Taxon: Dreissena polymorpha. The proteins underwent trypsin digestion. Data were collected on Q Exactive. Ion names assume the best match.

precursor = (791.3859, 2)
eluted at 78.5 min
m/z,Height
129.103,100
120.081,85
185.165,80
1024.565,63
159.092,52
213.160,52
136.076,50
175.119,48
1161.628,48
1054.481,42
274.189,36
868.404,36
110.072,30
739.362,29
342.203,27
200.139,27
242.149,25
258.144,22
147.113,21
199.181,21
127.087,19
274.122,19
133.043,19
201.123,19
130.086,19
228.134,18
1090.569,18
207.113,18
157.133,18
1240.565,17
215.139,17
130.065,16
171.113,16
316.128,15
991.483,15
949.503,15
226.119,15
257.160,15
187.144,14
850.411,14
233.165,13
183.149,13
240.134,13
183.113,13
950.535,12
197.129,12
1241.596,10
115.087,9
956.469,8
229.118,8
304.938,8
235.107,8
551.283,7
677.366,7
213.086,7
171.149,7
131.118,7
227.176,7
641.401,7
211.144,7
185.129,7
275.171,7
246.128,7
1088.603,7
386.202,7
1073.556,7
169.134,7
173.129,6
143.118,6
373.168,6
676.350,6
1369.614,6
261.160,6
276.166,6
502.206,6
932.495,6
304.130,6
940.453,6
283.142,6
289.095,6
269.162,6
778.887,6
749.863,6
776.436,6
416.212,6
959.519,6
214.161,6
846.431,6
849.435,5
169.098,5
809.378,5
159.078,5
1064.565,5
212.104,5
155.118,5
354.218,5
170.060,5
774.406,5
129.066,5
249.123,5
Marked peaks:
imm(F)	120.081
y1-H2O	129.103
y1-NH3	130.086
y1	147.113
imm(W)	159.092
a2	185.165
b2	213.160
b2+i	214.161
y2-H2O	257.160
y2-NH3	258.144
y2	275.171
b3	342.203
y3-H2O	386.202
internal-EWW	502.206
y4	551.283
y6	739.362
y7	868.404
y8	1054.481
y9	1240.565
y10	1369.614
Top hit: VLEWWESTFEQK
Estimated confidence: 99%
Other contenders: -
Molecular formula: C75H104N16O22
Matched intensity: 39%
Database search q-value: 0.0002
Precursor neutral mass: 1580.757 Da
Order not fixed by the main ion series: V1-L2, S7-T8, F9-E10